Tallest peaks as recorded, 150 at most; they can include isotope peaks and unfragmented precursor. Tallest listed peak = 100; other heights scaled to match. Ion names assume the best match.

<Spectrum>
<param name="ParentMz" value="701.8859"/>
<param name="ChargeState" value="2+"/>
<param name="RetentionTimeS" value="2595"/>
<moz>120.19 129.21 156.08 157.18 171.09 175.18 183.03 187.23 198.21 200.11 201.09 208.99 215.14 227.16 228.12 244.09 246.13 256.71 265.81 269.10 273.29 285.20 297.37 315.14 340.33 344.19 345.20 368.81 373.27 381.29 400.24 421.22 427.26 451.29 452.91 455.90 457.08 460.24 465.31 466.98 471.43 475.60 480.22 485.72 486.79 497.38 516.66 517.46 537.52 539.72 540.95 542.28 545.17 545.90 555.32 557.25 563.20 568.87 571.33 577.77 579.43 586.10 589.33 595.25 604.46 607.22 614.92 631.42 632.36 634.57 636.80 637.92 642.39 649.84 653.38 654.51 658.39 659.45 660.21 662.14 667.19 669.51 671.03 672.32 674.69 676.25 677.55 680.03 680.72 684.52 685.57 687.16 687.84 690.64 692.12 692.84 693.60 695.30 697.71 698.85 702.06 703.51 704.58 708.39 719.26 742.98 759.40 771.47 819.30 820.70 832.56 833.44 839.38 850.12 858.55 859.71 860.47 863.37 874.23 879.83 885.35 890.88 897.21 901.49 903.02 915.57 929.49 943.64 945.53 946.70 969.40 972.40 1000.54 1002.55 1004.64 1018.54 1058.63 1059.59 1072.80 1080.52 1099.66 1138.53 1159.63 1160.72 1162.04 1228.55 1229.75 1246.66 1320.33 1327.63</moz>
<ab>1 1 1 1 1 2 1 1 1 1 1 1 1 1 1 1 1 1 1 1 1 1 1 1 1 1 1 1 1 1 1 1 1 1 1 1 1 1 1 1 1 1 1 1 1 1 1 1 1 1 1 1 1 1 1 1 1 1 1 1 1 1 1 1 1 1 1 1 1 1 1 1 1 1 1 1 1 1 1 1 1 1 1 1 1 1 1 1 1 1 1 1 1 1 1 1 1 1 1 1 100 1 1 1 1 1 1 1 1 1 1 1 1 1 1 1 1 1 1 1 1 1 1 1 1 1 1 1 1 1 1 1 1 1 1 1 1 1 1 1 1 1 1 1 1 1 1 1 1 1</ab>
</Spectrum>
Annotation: 175.18 (y(1) +R); 545.17 (y(5)); 658.39 (y(6) +L); 771.47 (y(7) +I); 1058.63 (y(10) +GTE); 1159.63 (y(11) +T); 244.09 (b(2) +SR); 373.27 (b(7)^2); 858.55 (b(8) +L); 929.49 (b(9) +A); 465.31 (b(9)^2); 1000.54 (b(10) +A); 1099.66 (b(11) +V); 1228.55 (b(12) +E); 227.16 (b(2)-NH3); 692.84 (prec-H2O^2); 1160.72 (y(11) M+1)
Leading candidate: SRTGTEILAAVER [secure]
Calculated monoisotopic mass: 1401.7576 Da | Share of listed intensity explained: 7% | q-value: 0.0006 | Source protein: Ribonuclease D (rnd, A0A2N9AQ72) | Taxon: Methylorubrum extorquens | Observed mass: 1401.757 Da | Stretches of unproven order: S1-R2, G4-E6

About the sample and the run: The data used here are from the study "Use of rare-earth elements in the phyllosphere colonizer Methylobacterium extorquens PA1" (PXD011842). The sample comes from Methylorubrum extorquens PA1. The sample: strain: PA1; material: bacterial cells. Digestion was done with trypsin. Instrument and fragmentation method: Orbitrap Fusion, HCD. Low-resolution MS/MS; allow 0.5 m/z on fragment masses.